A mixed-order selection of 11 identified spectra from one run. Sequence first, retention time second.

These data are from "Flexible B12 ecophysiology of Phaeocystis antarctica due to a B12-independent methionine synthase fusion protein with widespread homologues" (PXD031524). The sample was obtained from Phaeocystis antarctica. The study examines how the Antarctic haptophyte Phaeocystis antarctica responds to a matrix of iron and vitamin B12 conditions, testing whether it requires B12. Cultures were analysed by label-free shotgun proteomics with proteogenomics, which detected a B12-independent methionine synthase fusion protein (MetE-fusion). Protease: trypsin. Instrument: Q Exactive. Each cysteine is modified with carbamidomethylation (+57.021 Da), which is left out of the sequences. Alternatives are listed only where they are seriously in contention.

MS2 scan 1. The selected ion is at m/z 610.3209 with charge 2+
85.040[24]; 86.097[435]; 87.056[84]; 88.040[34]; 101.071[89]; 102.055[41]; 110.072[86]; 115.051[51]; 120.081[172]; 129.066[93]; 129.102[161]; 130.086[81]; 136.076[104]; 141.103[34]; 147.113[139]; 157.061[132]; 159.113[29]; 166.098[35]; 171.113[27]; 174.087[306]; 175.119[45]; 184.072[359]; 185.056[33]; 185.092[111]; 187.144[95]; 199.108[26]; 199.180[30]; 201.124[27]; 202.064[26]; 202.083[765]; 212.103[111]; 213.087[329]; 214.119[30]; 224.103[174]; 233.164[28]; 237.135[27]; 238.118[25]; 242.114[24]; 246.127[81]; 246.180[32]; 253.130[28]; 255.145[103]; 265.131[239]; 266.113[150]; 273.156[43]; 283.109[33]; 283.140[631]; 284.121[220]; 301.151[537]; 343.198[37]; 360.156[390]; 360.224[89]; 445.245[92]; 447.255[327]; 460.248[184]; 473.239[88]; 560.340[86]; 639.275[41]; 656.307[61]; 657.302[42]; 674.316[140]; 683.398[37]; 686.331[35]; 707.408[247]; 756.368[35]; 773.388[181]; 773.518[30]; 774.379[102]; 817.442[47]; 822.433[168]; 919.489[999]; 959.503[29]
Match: NSVPDFISNVK 99%
Peak identities:
| m/z | ion |
|---|---|
| 86.097 | Imm-L/I |
| 87.056 | a1+ |
| 88.040 | Imm-D |
| 120.081 | Imm-F |
| 129.102 | y1-H2O+ |
| 130.086 | y1-NH3+ |
| 147.113 | y1+ |
| 174.087 | a2+ |
| 184.072 | b2-H2O+ |
| 185.056 | b2-NH3+ |
| 185.092 | internal-PD-CO |
| 201.124 | internal-IS |
| 202.083 | b2+ |
| 213.087 | internal-PD |
| 214.119 | internal-NV |
| 246.180 | y2+ |
| 273.156 | a3+ |
| 283.140 | b3-H2O+ |
| 284.121 | b3-NH3+ |
| 301.151 | b3+ |
| 343.198 | y3-NH3+ |
| 360.156 | internal-PDF |
| 360.224 | y3+ |
| 447.255 | y4+ |
| 460.248 | y8++ |
| 473.239 | internal-PDFI |
| 560.340 | y5+ |
| 674.316 | internal-PDFISN |
| 707.408 | y6+ |
| 773.388 | b7+ |
| 822.433 | y7+ |
| 919.489 | y8+ |
Retention time: 58.4 min

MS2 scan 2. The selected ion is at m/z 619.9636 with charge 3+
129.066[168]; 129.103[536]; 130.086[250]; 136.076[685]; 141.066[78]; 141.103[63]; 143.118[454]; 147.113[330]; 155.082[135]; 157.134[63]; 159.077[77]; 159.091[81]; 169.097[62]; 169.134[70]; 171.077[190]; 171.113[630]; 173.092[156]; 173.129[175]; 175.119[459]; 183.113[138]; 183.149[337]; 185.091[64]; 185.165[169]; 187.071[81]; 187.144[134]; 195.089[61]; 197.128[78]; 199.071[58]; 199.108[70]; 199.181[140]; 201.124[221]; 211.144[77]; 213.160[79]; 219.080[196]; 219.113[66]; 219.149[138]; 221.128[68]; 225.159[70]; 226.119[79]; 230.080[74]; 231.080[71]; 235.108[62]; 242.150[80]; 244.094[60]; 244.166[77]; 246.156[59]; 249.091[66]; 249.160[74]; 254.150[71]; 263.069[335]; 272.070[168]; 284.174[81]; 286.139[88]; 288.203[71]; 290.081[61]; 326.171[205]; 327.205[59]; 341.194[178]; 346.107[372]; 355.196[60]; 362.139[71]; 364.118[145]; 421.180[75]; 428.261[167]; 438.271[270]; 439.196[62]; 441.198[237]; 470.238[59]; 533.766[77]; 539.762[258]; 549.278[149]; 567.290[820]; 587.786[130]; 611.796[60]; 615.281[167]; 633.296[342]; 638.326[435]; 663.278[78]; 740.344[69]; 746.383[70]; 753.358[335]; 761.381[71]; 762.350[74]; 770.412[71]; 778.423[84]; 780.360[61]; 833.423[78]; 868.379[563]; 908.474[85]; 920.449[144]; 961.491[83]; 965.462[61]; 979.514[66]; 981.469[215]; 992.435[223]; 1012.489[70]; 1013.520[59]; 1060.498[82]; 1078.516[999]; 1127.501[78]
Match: VAVDM(+15.99)TFPLDDAPEGHK 99%
Peak identities:
| m/z | ion |
|---|---|
| 129.103 | y1-H2O+ |
| 130.086 | y1-NH3+ |
| 143.118 | a2+ |
| 147.113 | y1+ |
| 171.113 | b2+ |
| 284.174 | y2+ |
| 286.139 | internal-AVD |
| 326.171 | internal-PLD |
| 341.194 | y3+ |
| 346.107 | internal-DM(+15.99)T-H2O |
| 362.139 | internal-VDM(+15.99) |
| 364.118 | internal-DM(+15.99)T |
| 421.180 | internal-PEGH |
| 441.198 | internal-PLDD |
| 470.238 | y4+ |
| 539.762 | y10++ |
| 549.278 | y5-H2O+ |
| 567.290 | y5+ |
| 615.281 | b6-H2O+ |
| 633.296 | b6+ |
| 638.326 | y6+ |
| 753.358 | y7+ |
| 762.350 | b7-H2O+ |
| 780.360 | b7+ |
| 868.379 | y8+ |
| 981.469 | y9+ |
| 1060.498 | y10-H2O+ |
| 1078.516 | y10+ |
Retention time: 53.1 min

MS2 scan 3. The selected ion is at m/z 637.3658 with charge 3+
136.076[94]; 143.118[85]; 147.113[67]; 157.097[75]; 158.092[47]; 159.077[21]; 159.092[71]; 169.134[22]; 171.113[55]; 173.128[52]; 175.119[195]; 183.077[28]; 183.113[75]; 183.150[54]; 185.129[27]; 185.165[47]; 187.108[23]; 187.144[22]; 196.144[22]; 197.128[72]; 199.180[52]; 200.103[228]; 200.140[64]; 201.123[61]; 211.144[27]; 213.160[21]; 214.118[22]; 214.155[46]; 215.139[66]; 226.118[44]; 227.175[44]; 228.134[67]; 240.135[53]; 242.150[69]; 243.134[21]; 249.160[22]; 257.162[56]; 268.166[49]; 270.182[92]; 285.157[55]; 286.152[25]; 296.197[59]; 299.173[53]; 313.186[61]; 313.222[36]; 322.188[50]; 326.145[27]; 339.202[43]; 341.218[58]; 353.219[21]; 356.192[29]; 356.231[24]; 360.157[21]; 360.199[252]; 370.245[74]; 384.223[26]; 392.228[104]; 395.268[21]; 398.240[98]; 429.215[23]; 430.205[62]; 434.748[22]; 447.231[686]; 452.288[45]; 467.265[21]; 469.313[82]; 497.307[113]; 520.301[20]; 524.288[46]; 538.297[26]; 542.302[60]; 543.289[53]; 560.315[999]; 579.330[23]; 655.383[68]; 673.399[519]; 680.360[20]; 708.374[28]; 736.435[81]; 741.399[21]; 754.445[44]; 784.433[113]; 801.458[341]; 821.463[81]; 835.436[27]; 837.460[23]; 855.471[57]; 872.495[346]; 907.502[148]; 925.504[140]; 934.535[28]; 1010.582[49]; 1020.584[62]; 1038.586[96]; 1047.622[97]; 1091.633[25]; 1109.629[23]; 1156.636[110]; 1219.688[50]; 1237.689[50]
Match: VGLAGVGTVGGGIAQILSGQR 99%
Peak identities:
| m/z | ion |
|---|---|
| 143.118 | internal-GL-CO |
| 157.097 | b2+ |
| 158.092 | y1-NH3+ |
| 159.077 | internal-GT |
| 171.113 | internal-GL |
| 173.128 | internal-TV-CO |
| 175.119 | y1+ |
| 183.113 | internal-TV-H2O |
| 185.129 | internal-LA |
| 199.180 | internal-IL-CO |
| 200.103 | internal-AQ |
| 201.123 | internal-TV |
| 214.118 | internal-GVG |
| 214.155 | internal-QI-CO |
| 227.175 | internal-IL |
| 228.134 | internal-AGV |
| 242.150 | internal-QI |
| 270.182 | b3+ |
| 285.157 | internal-AGVG |
| 286.152 | y2-NH3+ |
| 299.173 | internal-GLAG |
| 313.186 | internal-IAQ |
| 313.222 | a4+ |
| 341.218 | b4+ |
| 360.199 | y3+ |
| 370.245 | a5+ |
| 392.228 | y7-H2O++ |
| 398.240 | b5+ |
| 430.205 | y4-NH3+ |
| 447.231 | y4+ |
| 469.313 | a6+ |
| 497.307 | b6+ |
| 542.302 | y5-H2O+ |
| 543.289 | y5-NH3+ |
| 560.315 | y5+ |
| 655.383 | b8+ |
| 673.399 | y6+ |
| 736.435 | b9-H2O+ |
| 754.445 | b9+ |
| 784.433 | y7-NH3+ |
| 801.458 | y7+ |
| 855.471 | y8-NH3+ |
| 872.495 | y8+ |
| 907.502 | b12-H2O+ |
| 925.504 | b12+ |
| 1020.584 | b13-H2O+ |
| 1038.586 | b13+ |
| 1109.629 | b14+ |
| 1156.636 | y12+ |
| 1219.688 | b15-H2O+ |
| 1237.689 | b15+ |
Retention time: 101.7 min

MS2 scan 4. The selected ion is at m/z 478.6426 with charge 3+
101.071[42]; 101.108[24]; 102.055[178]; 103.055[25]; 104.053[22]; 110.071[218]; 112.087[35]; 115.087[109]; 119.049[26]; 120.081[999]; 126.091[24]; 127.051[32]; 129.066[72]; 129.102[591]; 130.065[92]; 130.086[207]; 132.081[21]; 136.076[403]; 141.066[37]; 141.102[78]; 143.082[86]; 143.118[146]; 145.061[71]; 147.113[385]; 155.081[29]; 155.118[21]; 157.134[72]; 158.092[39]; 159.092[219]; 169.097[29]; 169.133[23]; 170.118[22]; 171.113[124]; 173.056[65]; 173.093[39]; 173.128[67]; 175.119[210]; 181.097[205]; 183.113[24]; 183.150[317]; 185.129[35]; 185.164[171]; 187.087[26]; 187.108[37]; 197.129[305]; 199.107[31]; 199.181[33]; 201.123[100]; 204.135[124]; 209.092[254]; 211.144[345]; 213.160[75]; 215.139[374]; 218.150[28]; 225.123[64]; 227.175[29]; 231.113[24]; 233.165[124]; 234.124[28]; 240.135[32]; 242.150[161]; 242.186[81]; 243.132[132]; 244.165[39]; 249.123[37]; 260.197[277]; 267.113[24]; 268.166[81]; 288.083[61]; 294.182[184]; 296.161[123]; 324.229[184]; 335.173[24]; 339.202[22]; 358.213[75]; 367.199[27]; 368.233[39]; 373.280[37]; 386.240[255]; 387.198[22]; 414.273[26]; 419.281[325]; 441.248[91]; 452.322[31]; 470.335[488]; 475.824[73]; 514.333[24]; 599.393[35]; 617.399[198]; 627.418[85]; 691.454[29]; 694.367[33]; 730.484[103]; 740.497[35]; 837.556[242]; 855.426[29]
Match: ELAAVLPLLKPAAK 99%
Peak identities:
| m/z | ion |
|---|---|
| 101.108 | Imm-K |
| 102.055 | a1+ |
| 129.102 | y1-H2O+ |
| 130.086 | y1-NH3+ |
| 147.113 | y1+ |
| 201.123 | y2-NH3+ |
| 215.139 | a2+ |
| 218.150 | y2+ |
| 225.123 | b2-H2O+ |
| 240.135 | internal-PAA |
| 242.150 | internal-AAV |
| 243.132 | b2+ |
| 296.161 | b3-H2O+ |
| 324.229 | internal-LPL |
| 367.199 | b4-H2O+ |
| 386.240 | y4+ |
| 419.281 | y8++ |
| 452.322 | internal-PLLK |
| 475.824 | y9++ |
| 514.333 | y5+ |
| 627.418 | y6+ |
| 740.497 | y7+ |
| 837.556 | y8+ |
Retention time: 77.4 min

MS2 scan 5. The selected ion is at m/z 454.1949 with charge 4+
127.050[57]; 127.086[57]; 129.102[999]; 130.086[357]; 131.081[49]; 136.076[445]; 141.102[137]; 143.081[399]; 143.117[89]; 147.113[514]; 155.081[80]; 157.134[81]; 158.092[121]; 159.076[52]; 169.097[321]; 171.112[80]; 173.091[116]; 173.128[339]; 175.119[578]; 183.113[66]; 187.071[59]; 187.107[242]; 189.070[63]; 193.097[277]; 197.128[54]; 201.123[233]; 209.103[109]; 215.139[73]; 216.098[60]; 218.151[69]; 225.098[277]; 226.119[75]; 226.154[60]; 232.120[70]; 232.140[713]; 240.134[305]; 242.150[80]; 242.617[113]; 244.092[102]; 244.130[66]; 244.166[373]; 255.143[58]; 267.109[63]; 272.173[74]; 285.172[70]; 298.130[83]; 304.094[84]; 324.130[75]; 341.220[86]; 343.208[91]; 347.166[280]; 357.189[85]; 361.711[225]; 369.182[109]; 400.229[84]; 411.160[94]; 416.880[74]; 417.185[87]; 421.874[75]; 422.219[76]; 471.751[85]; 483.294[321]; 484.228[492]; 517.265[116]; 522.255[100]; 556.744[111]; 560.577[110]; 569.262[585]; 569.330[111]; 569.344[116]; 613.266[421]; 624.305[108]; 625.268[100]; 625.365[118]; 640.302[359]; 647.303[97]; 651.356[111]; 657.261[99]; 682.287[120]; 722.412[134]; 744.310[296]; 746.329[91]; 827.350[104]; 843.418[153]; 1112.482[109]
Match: AAGDVSHADVM(+15.99)MEHDGR 98%
Peak identities:
| m/z | ion |
|---|---|
| 143.081 | b2+ |
| 158.092 | y1-NH3+ |
| 175.119 | y1+ |
| 232.140 | y2+ |
| 242.617 | y4++ |
| 244.092 | internal-AGD |
| 298.130 | y5-H2O++ |
| 324.130 | internal-HAD |
| 347.166 | y3+ |
| 411.160 | internal-SHAD |
| 484.228 | y4+ |
| 613.266 | y5+ |
| 625.268 | y11-CH4SO++ |
| 657.261 | y11++ |
| 744.310 | y6+ |
| 827.350 | y15-H2O++ |
| 1112.482 | y10-CH4SO+ |
Retention time: 23.8 min

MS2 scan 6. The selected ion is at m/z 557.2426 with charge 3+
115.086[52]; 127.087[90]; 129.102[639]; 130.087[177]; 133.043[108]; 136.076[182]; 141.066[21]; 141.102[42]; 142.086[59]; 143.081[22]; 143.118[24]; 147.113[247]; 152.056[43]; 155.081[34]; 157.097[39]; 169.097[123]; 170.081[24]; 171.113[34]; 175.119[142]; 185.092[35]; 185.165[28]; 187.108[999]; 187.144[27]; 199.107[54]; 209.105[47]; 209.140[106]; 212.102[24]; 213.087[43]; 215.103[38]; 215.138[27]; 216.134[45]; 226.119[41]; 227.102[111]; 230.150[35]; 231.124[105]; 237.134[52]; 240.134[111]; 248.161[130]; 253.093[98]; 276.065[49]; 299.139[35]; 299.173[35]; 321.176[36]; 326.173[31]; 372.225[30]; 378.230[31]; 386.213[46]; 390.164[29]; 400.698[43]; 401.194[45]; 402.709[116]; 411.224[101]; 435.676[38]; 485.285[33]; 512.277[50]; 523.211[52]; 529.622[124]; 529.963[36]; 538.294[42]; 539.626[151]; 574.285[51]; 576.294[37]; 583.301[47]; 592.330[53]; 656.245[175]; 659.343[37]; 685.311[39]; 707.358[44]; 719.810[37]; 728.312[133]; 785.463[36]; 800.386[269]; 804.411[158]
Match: DVCDKHDPEYYTK 99%
Peak identities:
| m/z | ion |
|---|---|
| 129.102 | y1-H2O+ |
| 130.087 | y1-NH3+ |
| 133.043 | Imm-C(cam) |
| 136.076 | Imm-Y |
| 147.113 | y1+ |
| 187.108 | a2+ |
| 215.103 | b2+ |
| 230.150 | y2-H2O+ |
| 248.161 | y2+ |
| 390.164 | internal-PEY |
| 400.698 | y6++ |
| 411.224 | y3+ |
| 435.676 | b7++ |
| 574.285 | y4+ |
| 685.311 | y5-H2O+ |
| 719.810 | y11-NH3++ |
| 728.312 | y11++ |
| 800.386 | y6+ |
Retention time: 24.2 min

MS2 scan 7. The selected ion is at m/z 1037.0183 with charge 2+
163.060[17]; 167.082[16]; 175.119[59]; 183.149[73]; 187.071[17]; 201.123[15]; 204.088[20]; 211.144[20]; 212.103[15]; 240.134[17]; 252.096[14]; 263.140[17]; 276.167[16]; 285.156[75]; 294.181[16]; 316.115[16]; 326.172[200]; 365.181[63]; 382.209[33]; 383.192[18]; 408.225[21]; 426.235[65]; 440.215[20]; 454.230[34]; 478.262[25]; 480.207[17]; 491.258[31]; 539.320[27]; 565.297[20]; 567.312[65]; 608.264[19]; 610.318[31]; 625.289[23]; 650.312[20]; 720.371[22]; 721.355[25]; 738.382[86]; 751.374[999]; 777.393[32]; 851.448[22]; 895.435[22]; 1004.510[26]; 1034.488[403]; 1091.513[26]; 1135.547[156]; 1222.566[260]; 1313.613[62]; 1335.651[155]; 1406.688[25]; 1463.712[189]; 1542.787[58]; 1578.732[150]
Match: IGNPLDGALSTPADPYTNTR 99%
Peak identities:
| m/z | ion |
|---|---|
| 175.119 | y1+ |
| 183.149 | internal-PL-CO |
| 187.071 | internal-AD |
| 201.123 | internal-LS |
| 211.144 | internal-PL |
| 212.103 | internal-NP |
| 276.167 | y2+ |
| 285.156 | b3+ |
| 326.172 | internal-PLD |
| 365.181 | b4-NH3+ |
| 382.209 | b4+ |
| 383.192 | internal-PLDG |
| 440.215 | internal-NPLD |
| 454.230 | internal-PLDGA |
| 478.262 | b5-NH3+ |
| 480.207 | internal-YTNT |
| 491.258 | y4+ |
| 567.312 | internal-PLDGAL |
| 610.318 | b6+ |
| 650.312 | b7-NH3+ |
| 720.371 | b8-H2O+ |
| 721.355 | b8-NH3+ |
| 738.382 | b8+ |
| 751.374 | y6+ |
| 1034.488 | y9+ |
| 1135.547 | y10+ |
| 1222.566 | y11+ |
| 1335.651 | y12+ |
| 1406.688 | y13+ |
| 1463.712 | y14+ |
| 1578.732 | y15+ |
Retention time: 70.3 min

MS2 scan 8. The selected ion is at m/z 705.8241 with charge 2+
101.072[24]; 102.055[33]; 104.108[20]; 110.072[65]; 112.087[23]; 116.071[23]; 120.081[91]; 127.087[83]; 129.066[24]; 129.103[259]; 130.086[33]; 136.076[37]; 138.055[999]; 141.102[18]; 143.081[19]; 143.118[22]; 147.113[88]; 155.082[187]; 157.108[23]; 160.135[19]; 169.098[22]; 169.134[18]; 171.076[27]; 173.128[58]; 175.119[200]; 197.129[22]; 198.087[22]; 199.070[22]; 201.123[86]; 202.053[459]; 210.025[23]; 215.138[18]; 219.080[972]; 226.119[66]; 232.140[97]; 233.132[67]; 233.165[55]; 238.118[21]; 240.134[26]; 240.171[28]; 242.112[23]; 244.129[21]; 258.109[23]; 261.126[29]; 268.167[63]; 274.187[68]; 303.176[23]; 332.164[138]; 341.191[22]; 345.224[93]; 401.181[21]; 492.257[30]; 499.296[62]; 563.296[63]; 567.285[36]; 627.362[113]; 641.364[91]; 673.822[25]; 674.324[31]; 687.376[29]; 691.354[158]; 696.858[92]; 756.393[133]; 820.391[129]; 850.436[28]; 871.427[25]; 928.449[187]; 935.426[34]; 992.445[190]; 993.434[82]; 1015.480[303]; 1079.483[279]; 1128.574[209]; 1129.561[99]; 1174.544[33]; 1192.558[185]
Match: AM(+15.99)LSGDEGAAM(+15.99)LGR 99%
Peak identities:
| m/z | ion |
|---|---|
| 102.055 | Imm-E |
| 112.087 | Imm-R-NH3 |
| 155.082 | b2-CH4SO+ |
| 157.108 | y1-H2O+ |
| 175.119 | y1+ |
| 219.080 | b2+ |
| 232.140 | y2+ |
| 258.109 | internal-EGA |
| 268.167 | b3-CH4SO+ |
| 332.164 | b3+ |
| 345.224 | y3+ |
| 401.181 | b4-H2O+ |
| 492.257 | y4+ |
| 499.296 | y5-CH4SO+ |
| 563.296 | y5+ |
| 673.822 | precursor-CH4SO++ |
| 674.324 | y7-NH3+ |
| 691.354 | y7+ |
| 820.391 | y8+ |
| 871.427 | y9-CH4SO+ |
| 928.449 | y10-CH4SO+ |
| 935.426 | y9+ |
| 992.445 | y10+ |
| 1015.480 | y11-CH4SO+ |
| 1079.483 | y11+ |
| 1174.544 | y12-H2O+ |
| 1192.558 | y12+ |
Retention time: 30.6 min

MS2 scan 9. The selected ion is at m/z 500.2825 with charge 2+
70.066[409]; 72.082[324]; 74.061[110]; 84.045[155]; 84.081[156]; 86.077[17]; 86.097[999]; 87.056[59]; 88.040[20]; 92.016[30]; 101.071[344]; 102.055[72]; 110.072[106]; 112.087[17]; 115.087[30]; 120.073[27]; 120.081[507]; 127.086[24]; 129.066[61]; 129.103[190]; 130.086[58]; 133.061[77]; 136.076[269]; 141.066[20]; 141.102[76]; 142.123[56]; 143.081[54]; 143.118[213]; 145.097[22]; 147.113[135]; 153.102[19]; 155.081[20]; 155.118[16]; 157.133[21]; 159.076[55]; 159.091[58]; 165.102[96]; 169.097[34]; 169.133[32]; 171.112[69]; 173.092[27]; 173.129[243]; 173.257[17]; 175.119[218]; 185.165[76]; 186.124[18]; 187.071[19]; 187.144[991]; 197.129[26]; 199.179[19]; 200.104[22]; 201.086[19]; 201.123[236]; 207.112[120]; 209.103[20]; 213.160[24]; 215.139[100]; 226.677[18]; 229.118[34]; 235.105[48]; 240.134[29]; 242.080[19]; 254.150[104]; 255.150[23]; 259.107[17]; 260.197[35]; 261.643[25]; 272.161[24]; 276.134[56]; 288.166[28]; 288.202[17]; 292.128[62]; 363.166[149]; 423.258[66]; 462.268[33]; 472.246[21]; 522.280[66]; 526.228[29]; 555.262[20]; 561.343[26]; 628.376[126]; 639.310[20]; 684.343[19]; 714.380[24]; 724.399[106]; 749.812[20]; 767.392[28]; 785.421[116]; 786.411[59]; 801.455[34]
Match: TIAYQYLK 95%
Peak identities:
| m/z | ion |
|---|---|
| 74.061 | a1+ |
| 84.045 | Imm-Q-NH3 |
| 84.081 | Imm-K-NH3 |
| 86.097 | Imm-L/I |
| 101.071 | Imm-Q |
| 129.103 | y1-H2O+ |
| 130.086 | y1-NH3+ |
| 136.076 | Imm-Y |
| 147.113 | y1+ |
| 187.144 | a2+ |
| 197.129 | b2-H2O+ |
| 215.139 | b2+ |
| 260.197 | y2+ |
| 363.166 | internal-AYQ |
| 423.258 | y3+ |
| 526.228 | internal-AYQY |
| 714.380 | y5+ |
| 785.421 | y6+ |
Retention time: 42.9 min

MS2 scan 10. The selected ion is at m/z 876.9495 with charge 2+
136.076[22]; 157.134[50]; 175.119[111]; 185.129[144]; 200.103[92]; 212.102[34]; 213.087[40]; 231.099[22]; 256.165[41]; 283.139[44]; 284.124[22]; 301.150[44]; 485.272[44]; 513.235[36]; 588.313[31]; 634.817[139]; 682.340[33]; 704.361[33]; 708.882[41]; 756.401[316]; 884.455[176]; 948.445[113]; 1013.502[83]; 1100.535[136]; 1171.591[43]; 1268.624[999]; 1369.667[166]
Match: ALAQTPASEQPAGGGLER 99%
Peak identities:
| m/z | ion |
|---|---|
| 157.134 | a2+ |
| 175.119 | y1+ |
| 185.129 | b2+ |
| 200.103 | internal-AQ |
| 256.165 | b3+ |
| 283.139 | internal-PAGG |
| 301.150 | internal-AQT |
| 485.272 | b5+ |
| 513.235 | internal-PASEQ |
| 588.313 | y6+ |
| 634.817 | y13++ |
| 756.401 | y8+ |
| 884.455 | y9+ |
| 1013.502 | y10+ |
| 1100.535 | y11+ |
| 1268.624 | y13+ |
| 1369.667 | y14+ |
Retention time: 31.9 min

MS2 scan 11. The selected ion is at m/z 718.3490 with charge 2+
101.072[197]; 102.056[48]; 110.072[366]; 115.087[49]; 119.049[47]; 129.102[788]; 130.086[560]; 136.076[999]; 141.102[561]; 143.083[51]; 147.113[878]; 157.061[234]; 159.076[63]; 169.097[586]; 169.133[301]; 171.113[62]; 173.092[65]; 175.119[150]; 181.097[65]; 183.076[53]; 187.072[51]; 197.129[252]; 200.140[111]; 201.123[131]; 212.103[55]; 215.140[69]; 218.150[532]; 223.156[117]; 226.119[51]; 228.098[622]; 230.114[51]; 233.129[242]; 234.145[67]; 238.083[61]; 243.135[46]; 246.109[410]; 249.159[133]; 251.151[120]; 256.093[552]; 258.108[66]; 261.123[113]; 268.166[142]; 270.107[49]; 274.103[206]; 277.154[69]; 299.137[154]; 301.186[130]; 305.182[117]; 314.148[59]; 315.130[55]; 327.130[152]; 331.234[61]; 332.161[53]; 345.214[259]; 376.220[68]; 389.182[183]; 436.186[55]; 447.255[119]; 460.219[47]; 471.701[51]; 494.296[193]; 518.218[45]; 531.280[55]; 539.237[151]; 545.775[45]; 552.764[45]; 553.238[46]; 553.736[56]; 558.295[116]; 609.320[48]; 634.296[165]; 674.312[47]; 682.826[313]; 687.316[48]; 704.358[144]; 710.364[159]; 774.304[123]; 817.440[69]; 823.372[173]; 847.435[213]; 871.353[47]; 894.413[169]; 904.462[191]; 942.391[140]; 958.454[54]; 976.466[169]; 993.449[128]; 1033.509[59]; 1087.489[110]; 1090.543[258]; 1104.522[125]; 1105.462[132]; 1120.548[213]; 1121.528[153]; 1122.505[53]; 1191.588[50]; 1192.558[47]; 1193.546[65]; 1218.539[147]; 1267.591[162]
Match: APYQEHTDYLAK 99%
Peak identities:
| m/z | ion |
|---|---|
| 101.072 | Imm-Q |
| 102.056 | Imm-E |
| 110.072 | Imm-H |
| 129.102 | y1-H2O+ |
| 130.086 | y1-NH3+ |
| 136.076 | Imm-Y |
| 141.102 | a2+ |
| 147.113 | y1+ |
| 169.097 | b2+ |
| 200.140 | y2-H2O+ |
| 201.123 | y2-NH3+ |
| 218.150 | y2+ |
| 230.114 | internal-QE-CO |
| 233.129 | internal-PY-CO |
| 249.159 | internal-YL-CO |
| 258.108 | internal-QE |
| 261.123 | internal-PY |
| 277.154 | internal-YL |
| 314.148 | b3-H2O+ |
| 331.234 | y3+ |
| 332.161 | b3+ |
| 389.182 | internal-PYQ |
| 460.219 | b4+ |
| 471.701 | b8++ |
| 494.296 | y4+ |
| 552.764 | y9++ |
| 553.238 | b9++ |
| 553.736 | b9++ isotope |
| 609.320 | y5+ |
| 634.296 | y10++ |
| 674.312 | y11-NH3++ |
| 682.826 | y11++ |
| 710.364 | y6+ |
| 847.435 | y7+ |
| 942.391 | b8+ |
| 958.454 | y8-H2O+ |
| 976.466 | y8+ |
| 1087.489 | y9-NH3+ |
| 1104.522 | y9+ |
| 1105.462 | b9+ |
| 1218.539 | b10+ |
| 1267.591 | y10+ |
Apparently also in the isolation window: DGTAPVAYEGEPTK (2+), giving b3+ 274.103, y3+ 345.214, y5+ 531.280, y8+ 894.413, y10+ 1090.543
Retention time: 28.4 min